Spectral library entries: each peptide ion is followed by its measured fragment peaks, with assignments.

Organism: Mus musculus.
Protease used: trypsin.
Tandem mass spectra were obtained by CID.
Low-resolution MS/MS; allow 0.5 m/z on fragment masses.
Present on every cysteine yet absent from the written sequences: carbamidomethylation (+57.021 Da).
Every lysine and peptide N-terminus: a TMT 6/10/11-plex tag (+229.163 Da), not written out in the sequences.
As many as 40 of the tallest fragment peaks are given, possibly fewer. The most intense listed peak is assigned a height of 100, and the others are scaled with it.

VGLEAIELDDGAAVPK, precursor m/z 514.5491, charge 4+
[237.1, 29] "y2++"
[237.8, 5]
[350.2, 5]
[376.2, 7] "y1"
[406.9, 33] "b6++"
[415.1, 5]
[443.0, 4]
[446.1, 6]
[452.6, 6]
[457.7, 5]
[460.9, 6]
[470.1, 5]
[471.4, 36] "a3 or b7++"
[473.2, 79] "y2"
[474.2, 16] "y2 iso1"
[479.2, 5]
[487.1, 7]
[488.1, 6]
[493.6, 5]
[495.2, 9]
[497.1, 20]
[499.3, 8] "b3"
[500.9, 14] "y8++"
[503.5, 8]
[505.8, 28]
[508.7, 7]
[528.3, 100]
[548.3, 5]
[557.7, 11] "y9++"
[586.6, 8]
[597.6, 6]
[622.2, 15] "y10++"
[642.6, 24] "b10++"
[668.8, 8]
[699.2, 8] "b5"
[706.6, 8] "b12++"
[707.3, 7]
[742.5, 66] "b13++"
[771.1, 7]
[792.0, 40] "b14++"
Estimated probability: 99%

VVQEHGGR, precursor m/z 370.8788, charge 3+
[110.1, 2]
[147.0, 2]
[213.6, 10] "y4++"
[241.1, 4]
[259.1, 6]
[266.8, 2]
[269.2, 3]
[278.4, 3]
[289.4, 43] "y3"
[329.2, 3] "b1"
[330.8, 2]
[333.6, 3]
[335.7, 5]
[343.4, 1]
[349.6, 2]
[351.0, 1]
[352.9, 5]
[355.0, 100]
[355.9, 2]
[359.4, 6]
[362.0, 3]
[365.0, 33] "parent-H2O+++"
[388.8, 1]
[397.6, 6]
[398.3, 1]
[411.7, 14] "b5++"
[426.1, 13] "y4"
[427.1, 2] "y4 iso1"
[428.2, 9] "b2"
[440.1, 2]
[445.2, 2]
[477.6, 4]
[537.1, 1]
[555.0, 5] "y5"
[556.1, 8] "b3"
[556.9, 1] "b3 iso1"
[584.1, 1]
[587.0, 2]
[685.1, 9] "b4"
[686.2, 1] "b4 iso1"
Estimated probability: 99%

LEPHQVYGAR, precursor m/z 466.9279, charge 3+
[230.2, 14]
[235.1, 25]
[271.1, 8]
[303.1, 7] "y3"
[338.3, 12]
[339.8, 27]
[353.8, 24] "b4++"
[362.2, 9]
[363.3, 18]
[376.2, 7]
[404.0, 10]
[415.9, 23] "y7++"
[417.8, 63] "b5++"
[420.8, 44]
[431.7, 33]
[444.2, 9] "a2"
[445.2, 17]
[446.9, 6]
[449.0, 13] "y4-NH3"
[453.0, 10]
[455.5, 65]
[458.0, 23]
[461.2, 100]
[472.1, 96] "b2"
[473.1, 18] "b2 iso1"
[555.4, 16]
[565.2, 35] "y5"
[569.2, 7] "b3"
[585.3, 32]
[590.2, 8]
[621.4, 8]
[674.1, 11]
[693.1, 54] "y6"
[694.2, 12] "y6 iso1"
[706.2, 13] "b4"
[775.2, 6]
[776.2, 13]
[777.2, 16]
[778.2, 21]
[779.2, 14]
Estimated probability: 95%

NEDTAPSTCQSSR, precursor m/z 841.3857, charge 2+
[344.2, 8] "b1"
[445.2, 4] "a2"
[473.3, 14] "b2"
[491.2, 4]
[588.1, 100] "b3"
[589.2, 9] "b3 iso1"
[645.1, 4]
[689.2, 16] "b4"
[732.2, 5] "a5"
[738.3, 3] "y6"
[742.1, 5] "b5-H2O"
[760.3, 60] "b5"
[795.6, 9]
[819.5, 28]
[820.7, 5]
[823.4, 6]
[824.4, 3]
[825.5, 4]
[832.6, 83] "parent-H2O++"
[862.1, 4]
[905.0, 9]
[922.3, 53] "y8"
[923.4, 6] "y8 iso1"
[944.2, 4]
[993.2, 17] "y9"
[1045.3, 6] "b8"
[1076.4, 4] "y10-H2O"
[1094.4, 91] "y10"
[1095.6, 18] "y10 iso1"
[1191.2, 3]
[1205.4, 4] "b9"
[1209.4, 19] "y11"
[1210.5, 4] "y11 iso1"
[1333.5, 4] "b10"
[1338.3, 5] "y12"
[1452.6, 4]
[1507.7, 5] "b12"
[1524.5, 7]
[1525.4, 10]
[1526.8, 17]
Estimated probability: 99%